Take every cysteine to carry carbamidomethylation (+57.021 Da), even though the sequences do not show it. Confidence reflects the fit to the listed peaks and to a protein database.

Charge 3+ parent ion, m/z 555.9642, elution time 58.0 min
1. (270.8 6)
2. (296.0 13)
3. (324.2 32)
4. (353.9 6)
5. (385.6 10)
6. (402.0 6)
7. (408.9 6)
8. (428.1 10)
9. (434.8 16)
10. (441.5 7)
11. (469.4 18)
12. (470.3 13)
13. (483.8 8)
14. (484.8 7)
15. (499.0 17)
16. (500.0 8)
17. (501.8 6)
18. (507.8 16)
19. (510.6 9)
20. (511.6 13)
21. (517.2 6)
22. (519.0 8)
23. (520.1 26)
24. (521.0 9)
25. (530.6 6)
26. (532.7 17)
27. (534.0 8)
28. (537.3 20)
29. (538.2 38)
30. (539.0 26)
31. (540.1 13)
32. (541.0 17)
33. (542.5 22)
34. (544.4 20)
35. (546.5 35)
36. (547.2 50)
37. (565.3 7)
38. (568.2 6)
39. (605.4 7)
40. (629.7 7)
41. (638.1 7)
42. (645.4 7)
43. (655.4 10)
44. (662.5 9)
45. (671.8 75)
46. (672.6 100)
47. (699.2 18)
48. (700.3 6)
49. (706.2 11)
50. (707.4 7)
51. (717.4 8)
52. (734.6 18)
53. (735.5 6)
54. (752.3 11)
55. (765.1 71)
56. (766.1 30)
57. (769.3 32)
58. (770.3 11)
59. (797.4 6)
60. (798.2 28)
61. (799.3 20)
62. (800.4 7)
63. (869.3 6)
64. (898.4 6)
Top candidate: HWPFMVVNDAGR[+6.0201]PK[+6.0201]
Confidence in the match: 0.99
Modifications: a heavy SILAC label on R12 and a heavy SILAC label on K14 | Chemical formula: C64[13C]12H112N22O18S | Calculated monoisotopic mass: 1664.8648 Da | Precursor error: +3.6 ppm | Share of listed intensity explained: 32% | Cleavages seen: 8 of 13 | From protein: Heat shock cognate 71 kDa protein (Hspa8, P63017) | Taxon: Mus musculus | Observed mass: 1664.871 Da | Order not shown by the fragments: P3-F4, D9-A10, G11-K14
Labelled peaks: a2 at 296.0 | b2 at 324.2 | y7(2+) at 385.6 | y8(2+) at 434.8 | y4 at 469.4 | b4 at 568.2 | y6 at 655.4 | y12(2+) at 671.8 | b5 at 699.2 | b5 isotope at 700.3 | y13(2+) at 765.1 | y7 at 769.3 | y7 isotope at 770.3 | b6 at 798.2

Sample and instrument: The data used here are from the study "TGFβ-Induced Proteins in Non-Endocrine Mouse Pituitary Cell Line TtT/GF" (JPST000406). Organism(s): Mus musculus. Digest: trypsin. Note that the instrument was LTQ Orbitrap. MS2 resolution: low (0.5 m/z tolerance).